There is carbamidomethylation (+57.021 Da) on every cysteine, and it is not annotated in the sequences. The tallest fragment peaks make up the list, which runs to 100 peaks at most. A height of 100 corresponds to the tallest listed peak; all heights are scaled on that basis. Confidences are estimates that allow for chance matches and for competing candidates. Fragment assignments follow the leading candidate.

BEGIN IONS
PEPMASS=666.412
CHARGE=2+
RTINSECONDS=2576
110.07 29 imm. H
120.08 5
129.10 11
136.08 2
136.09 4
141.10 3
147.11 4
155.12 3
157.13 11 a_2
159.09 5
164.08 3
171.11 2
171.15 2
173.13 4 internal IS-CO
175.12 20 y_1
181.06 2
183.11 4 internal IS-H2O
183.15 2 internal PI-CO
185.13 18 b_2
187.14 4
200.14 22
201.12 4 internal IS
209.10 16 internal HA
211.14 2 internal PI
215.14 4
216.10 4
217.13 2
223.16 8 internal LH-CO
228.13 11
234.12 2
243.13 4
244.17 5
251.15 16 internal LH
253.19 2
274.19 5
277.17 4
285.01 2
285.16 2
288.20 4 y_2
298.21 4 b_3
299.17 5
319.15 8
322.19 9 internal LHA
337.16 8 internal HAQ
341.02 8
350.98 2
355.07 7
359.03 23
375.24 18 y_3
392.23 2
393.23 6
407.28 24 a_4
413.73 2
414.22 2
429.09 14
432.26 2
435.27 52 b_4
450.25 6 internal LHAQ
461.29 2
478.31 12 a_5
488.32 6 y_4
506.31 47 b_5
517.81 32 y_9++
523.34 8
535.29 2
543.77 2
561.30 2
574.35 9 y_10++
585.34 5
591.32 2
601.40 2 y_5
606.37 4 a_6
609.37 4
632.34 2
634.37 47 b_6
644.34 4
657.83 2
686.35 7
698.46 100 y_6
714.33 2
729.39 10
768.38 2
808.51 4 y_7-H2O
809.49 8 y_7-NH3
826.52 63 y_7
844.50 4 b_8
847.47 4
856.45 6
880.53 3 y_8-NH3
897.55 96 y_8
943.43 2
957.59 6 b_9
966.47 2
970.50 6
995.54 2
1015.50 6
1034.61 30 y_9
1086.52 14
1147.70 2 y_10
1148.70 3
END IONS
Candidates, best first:
- ALLHAQPIISIR	99%
PTMs: none; Matched intensity: 71%; Backbone bonds with an ion: 10 of 11; From protein: Amyloid beta precursor protein binding family B member 1 (APBB1, O00213); Precursor neutral mass: 1330.809 Da

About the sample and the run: Species of origin: Homo sapiens. The spectra were recorded with HCD fragmentation.